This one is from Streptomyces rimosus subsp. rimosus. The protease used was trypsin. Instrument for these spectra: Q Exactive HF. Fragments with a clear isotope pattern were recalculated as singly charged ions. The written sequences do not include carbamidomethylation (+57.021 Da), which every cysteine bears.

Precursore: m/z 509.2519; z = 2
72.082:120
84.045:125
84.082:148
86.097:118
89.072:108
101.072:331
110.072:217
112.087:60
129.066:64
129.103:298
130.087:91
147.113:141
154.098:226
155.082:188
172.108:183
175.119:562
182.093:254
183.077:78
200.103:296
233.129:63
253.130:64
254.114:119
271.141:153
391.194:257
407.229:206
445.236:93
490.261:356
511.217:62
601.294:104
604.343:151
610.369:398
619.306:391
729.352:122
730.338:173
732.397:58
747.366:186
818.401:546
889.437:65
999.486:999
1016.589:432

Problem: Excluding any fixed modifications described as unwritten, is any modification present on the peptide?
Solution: No modifications to list.

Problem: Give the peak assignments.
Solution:
175.12,y1 +R
391.19,y3 +TD
490.26,y4 +V
619.31,y5 +E
747.37,y6 +Q
818.40,y7 +A
889.44,y8 +A
200.10,b2 +QA
271.14,b3 +A
601.29,y5-H2O
729.35,y6-H2O
730.34,y6-NH3
182.09,b2-H2O
183.08,b2-NH3
253.13,b3-H2O
254.11,b3-NH3
511.22,b5-NH3
101.07,a1
172.11,a2
72.08,imm V
84.05,imm E-H2O
112.09,imm R-NH3

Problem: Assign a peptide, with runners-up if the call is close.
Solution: QAAQEVTDR (firm, 99%)

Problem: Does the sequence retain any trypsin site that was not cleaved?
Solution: No.